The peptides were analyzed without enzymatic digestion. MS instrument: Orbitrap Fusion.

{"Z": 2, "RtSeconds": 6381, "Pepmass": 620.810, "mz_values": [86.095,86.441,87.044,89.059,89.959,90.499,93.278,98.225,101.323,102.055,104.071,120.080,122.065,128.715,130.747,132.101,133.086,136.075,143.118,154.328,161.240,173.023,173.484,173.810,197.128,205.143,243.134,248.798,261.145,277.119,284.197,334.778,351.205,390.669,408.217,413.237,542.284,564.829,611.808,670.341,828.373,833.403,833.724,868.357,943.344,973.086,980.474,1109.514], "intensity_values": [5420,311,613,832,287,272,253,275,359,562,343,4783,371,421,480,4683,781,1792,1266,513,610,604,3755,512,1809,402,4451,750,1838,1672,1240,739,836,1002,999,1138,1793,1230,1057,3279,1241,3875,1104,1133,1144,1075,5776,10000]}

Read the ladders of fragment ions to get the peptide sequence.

At charge 2+, a precursor m/z of 620.810 gives a neutral mass of 1239.605 Da.

y series (read from the C-terminus; start 19.018, water plus a proton):
y1 132.101: +113.083 = L/I
y2 261.145: +129.044 = E
y3 408.217: +147.072 = F
y 828.373: +420.156 = a stretch that the mass alone does not identify
Final y -> MH+: 412.24 = a stretch that the mass alone does not identify

b ions: N-terminus first, starting mass one proton (1.007):
b 284.197: +283.190 = a stretch that the mass alone does not identify
b 413.237: +129.040 = E
b 542.284: +129.047 = E
b 670.341: +128.057 = Q
b 833.403: +163.062 = Y
b 980.474: +147.071 = F
b 1109.514: +129.040 = E
Step from the final b ion to the whole peptide (MH+ - H2O): 113.09 = L/I

From these steps alone: (283.190 Da)EEQYFEL. L stands for leucine or isoleucine, which have the same mass.

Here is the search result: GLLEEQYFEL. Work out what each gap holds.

- GLL: calculated 283.190, observed 283.190
Calculated mass 1239.602 Da; observed 1239.605 Da.

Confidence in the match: 99%
Marked peaks: imm L/I = 86.095 | imm E = 102.055 | imm F = 120.080 | y1 = 132.101 | imm Y = 136.075 | a2 = 143.118 | y2-H2O = 243.134 | y2 = 261.145 | FE internal = 277.119 | b3 = 284.197 | y3 = 408.217 | b4 = 413.237 | b5 = 542.284 | parent-H2O++ = 611.808 | b6 = 670.341 | y6 = 828.373 | b7 = 833.403 | b8 = 980.474 | b9 = 1109.514